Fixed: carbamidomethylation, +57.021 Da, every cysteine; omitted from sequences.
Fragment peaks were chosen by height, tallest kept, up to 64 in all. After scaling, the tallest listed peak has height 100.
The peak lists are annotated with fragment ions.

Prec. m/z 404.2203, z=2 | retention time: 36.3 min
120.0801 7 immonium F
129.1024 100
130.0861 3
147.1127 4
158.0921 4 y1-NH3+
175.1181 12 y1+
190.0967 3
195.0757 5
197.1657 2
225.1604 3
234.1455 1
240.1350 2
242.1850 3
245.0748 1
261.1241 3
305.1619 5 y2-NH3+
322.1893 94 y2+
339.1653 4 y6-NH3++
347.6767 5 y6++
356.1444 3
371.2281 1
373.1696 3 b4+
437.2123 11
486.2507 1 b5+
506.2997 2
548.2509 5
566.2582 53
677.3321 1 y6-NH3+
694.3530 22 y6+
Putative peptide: LDSGIFR
How sure: 90%
Chemical formula: C36H58N10O11; Theoretical neutral mass: 806.4287 Da; Error: -3.2 ppm; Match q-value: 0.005; Protein: SID1 transmembrane family member 2 (Sidt2, D3ZEH5); Residues: 660-666

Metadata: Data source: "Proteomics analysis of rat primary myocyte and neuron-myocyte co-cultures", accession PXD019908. organism=Rattus norvegicus. Digestion was done with trypsin. The peptides were measured on Q Exactive.